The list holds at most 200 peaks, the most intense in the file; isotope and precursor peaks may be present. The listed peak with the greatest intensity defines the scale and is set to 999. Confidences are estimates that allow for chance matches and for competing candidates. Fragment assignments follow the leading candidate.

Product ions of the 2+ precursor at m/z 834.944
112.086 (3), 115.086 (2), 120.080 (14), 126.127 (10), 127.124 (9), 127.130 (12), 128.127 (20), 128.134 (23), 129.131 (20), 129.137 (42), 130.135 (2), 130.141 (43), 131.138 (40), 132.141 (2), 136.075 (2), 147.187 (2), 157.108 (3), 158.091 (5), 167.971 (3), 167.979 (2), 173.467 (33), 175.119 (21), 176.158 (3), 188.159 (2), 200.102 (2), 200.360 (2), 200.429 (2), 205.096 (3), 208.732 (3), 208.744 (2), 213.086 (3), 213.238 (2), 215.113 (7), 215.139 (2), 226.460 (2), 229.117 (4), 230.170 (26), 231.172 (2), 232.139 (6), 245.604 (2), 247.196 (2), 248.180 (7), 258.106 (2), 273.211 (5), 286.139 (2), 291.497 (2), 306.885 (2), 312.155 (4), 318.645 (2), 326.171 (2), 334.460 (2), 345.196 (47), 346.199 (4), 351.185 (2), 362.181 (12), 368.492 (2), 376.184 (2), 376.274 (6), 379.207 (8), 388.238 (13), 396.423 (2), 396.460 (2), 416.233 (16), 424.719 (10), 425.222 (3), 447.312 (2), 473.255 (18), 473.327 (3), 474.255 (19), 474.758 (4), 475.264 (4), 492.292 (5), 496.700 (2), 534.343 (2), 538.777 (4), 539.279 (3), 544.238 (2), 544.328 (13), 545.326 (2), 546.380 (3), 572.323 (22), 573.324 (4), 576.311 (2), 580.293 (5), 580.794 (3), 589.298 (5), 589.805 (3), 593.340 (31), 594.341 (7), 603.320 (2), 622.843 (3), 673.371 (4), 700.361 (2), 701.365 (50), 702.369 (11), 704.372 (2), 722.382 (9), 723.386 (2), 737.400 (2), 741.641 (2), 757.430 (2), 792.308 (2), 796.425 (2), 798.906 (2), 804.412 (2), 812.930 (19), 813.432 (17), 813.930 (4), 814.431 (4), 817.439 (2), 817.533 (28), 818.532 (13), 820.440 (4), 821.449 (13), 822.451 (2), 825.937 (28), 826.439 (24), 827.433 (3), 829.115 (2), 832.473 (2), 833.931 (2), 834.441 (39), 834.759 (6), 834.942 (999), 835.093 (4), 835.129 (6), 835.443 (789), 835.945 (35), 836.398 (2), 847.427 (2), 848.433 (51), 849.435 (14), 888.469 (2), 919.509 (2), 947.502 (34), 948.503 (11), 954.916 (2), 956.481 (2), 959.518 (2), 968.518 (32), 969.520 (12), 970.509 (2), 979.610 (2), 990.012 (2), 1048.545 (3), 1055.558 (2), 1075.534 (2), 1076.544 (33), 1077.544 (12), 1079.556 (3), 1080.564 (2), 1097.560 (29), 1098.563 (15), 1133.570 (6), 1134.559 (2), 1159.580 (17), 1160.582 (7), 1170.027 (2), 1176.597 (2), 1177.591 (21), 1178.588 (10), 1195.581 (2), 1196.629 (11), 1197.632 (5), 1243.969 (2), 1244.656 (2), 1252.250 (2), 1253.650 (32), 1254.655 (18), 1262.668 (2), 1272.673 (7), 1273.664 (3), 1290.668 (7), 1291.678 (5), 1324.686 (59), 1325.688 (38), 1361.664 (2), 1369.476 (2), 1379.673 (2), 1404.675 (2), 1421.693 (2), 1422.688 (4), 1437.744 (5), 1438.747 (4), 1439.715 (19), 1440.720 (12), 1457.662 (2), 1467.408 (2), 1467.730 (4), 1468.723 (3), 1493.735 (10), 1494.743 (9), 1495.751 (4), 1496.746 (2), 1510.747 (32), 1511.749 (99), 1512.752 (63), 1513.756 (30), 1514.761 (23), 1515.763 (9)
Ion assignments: [(112.086, "imm R-NH3"), (120.080, "imm F"), (126.127, "tag reporter"), (127.124, "tag reporter"), (127.130, "tag reporter"), (128.127, "tag reporter"), (128.134, "tag reporter"), (129.131, "tag reporter"), (129.137, "tag reporter"), (130.135, "tag reporter"), (130.141, "tag reporter"), (131.138, "tag reporter"), (132.141, "tag reporter isotope"), (157.108, "y1-H2O+"), (158.091, "y1-NH3+"), (175.119, "y1+"), (205.096, "internal-FG"), (215.113, "y2-NH3+"), (215.139, "internal-TL"), (229.117, "internal-VE"), (230.170, "cleaved tag"), (231.172, "cleaved tag isotope"), (232.139, "y2+"), (286.139, "internal-GVE"), (345.196, "b1+"), (346.199, "b1+ isotope"), (362.181, "y3-NH3+"), (376.184, "internal-VEF"), (379.207, "y3+"), (388.238, "a2+"), (416.233, "b2+"), (473.255, "b3+"), (492.292, "y4+"), (544.328, "a4+"), (572.323, "b4+"), (573.324, "b4+ isotope"), (576.311, "y5-NH3+"), (593.340, "y5+"), (594.341, "y5+ isotope"), (673.371, "a5+"), (701.365, "b5+"), (702.369, "b5+ isotope"), (704.372, "y6-H2O+"), (722.382, "y6+"), (723.386, "y6+ isotope"), (820.440, "a6+"), (821.449, "y7+"), (822.451, "y7+ isotope"), (825.937, "precursor-H2O++"), (826.439, "precursor-H2O++ isotope"), (834.942, "precursor++"), (835.443, "precursor++ isotope"), (835.945, "precursor++ 2nd isotope"), (848.433, "b6+"), (849.435, "b6+ isotope"), (919.509, "a7+"), (947.502, "b7+"), (948.503, "b7+ isotope"), (968.518, "y8+"), (969.520, "y8+ isotope"), (1048.545, "a8+"), (1076.544, "b8+"), (1077.544, "b8+ isotope"), (1079.556, "y9-H2O+"), (1080.564, "y9-H2O+ isotope"), (1097.560, "y9+"), (1098.563, "y9+ isotope"), (1159.580, "b9-H2O+"), (1160.582, "b9-H2O+ isotope"), (1177.591, "b9+"), (1178.588, "b9+ isotope"), (1196.629, "y10+"), (1197.632, "y10+ isotope"), (1253.650, "y11+"), (1254.655, "y11+ isotope"), (1272.673, "b10-H2O+"), (1290.668, "b10+"), (1291.678, "b10+ isotope"), (1324.686, "y12+"), (1325.688, "y12+ isotope"), (1437.744, "b11+"), (1438.747, "b11+ isotope")]
Assignment: [TMT6plex]-DAGVEFVETLFGR, 0.99
Modified residues: a TMT 6/10/11-plex tag on the N-terminus
Calculated mass: 1667.8722 Da
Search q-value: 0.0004
Protein match: Uncharacterized protein (CTHT_0044550, G0S949)
Species: Chaetomium thermophilum
Observed mass: 1667.873 Da

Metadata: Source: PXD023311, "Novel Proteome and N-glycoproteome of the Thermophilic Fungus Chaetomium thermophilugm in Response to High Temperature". This one is from Thermochaetoides thermophila. Recorded for this sample: strain: CGMCC 3.17990; material: mycelium; medium: CCM medium; time: 3 days growth; temperature: 30, 50 and 55 °C mixed in one TMT set; fraction: 2. Digestion enzyme: trypsin. Acquired on Q Exactive Plus with HCD.